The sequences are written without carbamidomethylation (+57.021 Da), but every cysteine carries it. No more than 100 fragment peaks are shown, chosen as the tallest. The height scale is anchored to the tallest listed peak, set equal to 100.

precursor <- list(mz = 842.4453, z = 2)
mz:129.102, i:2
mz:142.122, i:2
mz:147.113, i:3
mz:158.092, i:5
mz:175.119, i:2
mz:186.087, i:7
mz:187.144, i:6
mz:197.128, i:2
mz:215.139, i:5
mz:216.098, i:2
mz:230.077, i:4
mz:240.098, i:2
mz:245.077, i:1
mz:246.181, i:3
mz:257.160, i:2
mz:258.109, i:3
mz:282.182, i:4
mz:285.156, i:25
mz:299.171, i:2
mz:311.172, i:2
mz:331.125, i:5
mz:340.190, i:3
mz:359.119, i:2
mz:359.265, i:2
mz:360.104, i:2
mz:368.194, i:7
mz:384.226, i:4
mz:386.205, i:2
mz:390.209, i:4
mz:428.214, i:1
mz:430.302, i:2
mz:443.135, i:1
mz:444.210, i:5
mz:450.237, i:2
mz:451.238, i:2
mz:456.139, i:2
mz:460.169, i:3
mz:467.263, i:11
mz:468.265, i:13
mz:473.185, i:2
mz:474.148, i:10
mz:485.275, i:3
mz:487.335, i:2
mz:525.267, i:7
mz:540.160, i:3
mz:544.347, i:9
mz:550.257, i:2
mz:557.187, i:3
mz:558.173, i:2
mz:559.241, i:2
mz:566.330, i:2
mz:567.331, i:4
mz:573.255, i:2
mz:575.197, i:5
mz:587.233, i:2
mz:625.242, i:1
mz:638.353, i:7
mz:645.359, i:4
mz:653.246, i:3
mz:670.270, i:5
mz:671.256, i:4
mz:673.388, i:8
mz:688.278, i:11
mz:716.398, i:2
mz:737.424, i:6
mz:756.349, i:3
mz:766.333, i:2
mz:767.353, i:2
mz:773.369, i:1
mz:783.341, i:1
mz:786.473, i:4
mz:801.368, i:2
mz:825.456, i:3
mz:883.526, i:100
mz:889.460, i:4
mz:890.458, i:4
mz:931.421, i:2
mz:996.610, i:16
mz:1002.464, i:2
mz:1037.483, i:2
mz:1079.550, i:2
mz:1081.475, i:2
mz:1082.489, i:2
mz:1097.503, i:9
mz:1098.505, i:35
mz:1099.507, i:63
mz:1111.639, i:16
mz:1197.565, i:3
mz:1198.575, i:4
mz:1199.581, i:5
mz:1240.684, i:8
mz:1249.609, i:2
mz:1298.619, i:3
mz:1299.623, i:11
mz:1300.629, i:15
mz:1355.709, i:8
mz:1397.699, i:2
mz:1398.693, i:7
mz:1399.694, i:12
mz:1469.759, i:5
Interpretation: ITNDEDLPIEGGAIVK [99%]
Modifications: none | Source protein: Protein translocase subunit SecA (KIW84_052581, A0A9D5AFF7) | Protein positions: 805-820 | Measured neutral mass: 1682.876 Da
Fragment ions: {"129.102": "y1-H2O", "147.113": "y1", "186.087": "GGA internal", "187.144": "a2", "197.128": "b2-H2O", "215.139": "b2", "246.181": "y2", "299.171": "GGAI internal", "311.172": "b3-H2O", "331.125": "TND internal", "359.119": "NDE internal", "359.265": "y3", "360.104": "DED internal", "430.302": "y4", "444.210": "b4", "460.169": "TNDE internal", "474.148": "NDED internal", "525.267": "PIEGGA internal", "544.347": "y6", "573.255": "b5", "670.270": "b6-H2O", "671.256": "b6-NH3", "673.388": "y7", "688.278": "b6", "773.369": "a7", "786.473": "y8", "801.368": "b7", "883.526": "y9", "996.610": "y10", "1111.639": "y11", "1197.565": "b11", "1198.575": "b11 13C", "1199.581": "b11 13C2", "1240.684": "y12", "1355.709": "y13", "1469.759": "y14"}

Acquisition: Species: Lathyrus oleraceus. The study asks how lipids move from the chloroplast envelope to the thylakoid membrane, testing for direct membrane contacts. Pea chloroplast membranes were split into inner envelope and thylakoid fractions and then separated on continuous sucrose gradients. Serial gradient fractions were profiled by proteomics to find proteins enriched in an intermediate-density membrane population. Experimental condition: material: chloroplast membrane fraction; extract: sucrose gradient membrane fraction, in-gel tryptic digest. Proteolysis was carried out with trypsin. Data acquired on Orbitrap Eclipse.